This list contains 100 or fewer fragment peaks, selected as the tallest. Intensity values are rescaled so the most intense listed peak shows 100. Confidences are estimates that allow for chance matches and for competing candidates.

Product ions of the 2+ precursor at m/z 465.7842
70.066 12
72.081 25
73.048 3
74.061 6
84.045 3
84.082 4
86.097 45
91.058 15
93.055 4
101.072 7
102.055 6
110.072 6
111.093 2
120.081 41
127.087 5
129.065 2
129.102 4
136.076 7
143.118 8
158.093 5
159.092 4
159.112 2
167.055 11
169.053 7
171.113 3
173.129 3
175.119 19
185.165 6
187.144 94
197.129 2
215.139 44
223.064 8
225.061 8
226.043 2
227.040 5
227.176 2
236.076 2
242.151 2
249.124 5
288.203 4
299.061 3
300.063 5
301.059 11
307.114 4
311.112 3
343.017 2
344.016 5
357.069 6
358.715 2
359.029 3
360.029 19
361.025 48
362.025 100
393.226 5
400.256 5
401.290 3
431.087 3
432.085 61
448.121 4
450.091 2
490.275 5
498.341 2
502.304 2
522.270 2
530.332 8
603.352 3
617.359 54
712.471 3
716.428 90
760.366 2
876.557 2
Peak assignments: 187.144: a2, 716.428: y6, 617.359: y5, 86.097: imm L/I, 215.139: b2, 72.081: imm V, 175.119: y1, 530.332: y4, 102.055: imm E, 74.061: a1, 158.093: y1-NH3, 288.203: y2, 84.045: imm E-H2O, 401.290: y3, 227.176: internal II, 197.129: b2-H2O, 358.715: y6++
Best hit: TLVSEIIR [secure, 99%]
PTMs: none
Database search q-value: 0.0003
Precursor neutral mass: 929.554 Da

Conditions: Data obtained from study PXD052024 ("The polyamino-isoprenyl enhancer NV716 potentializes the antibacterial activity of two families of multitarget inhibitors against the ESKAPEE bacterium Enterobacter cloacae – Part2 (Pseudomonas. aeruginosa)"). Material from Pseudomonas aeruginosa BWHPSA046 was analysed. Sample conditions: strain: PAO1; material: total cell lysate; extract: streptavidin enrichment of desthiobiotin-clicked proteins. Peptides were produced with trypsin as the protease. The mass spectrometer used for acquisition was Q Exactive Plus. Multiply charged fragments may be listed at their singly charged m/z, since the data were charge-deconvoluted.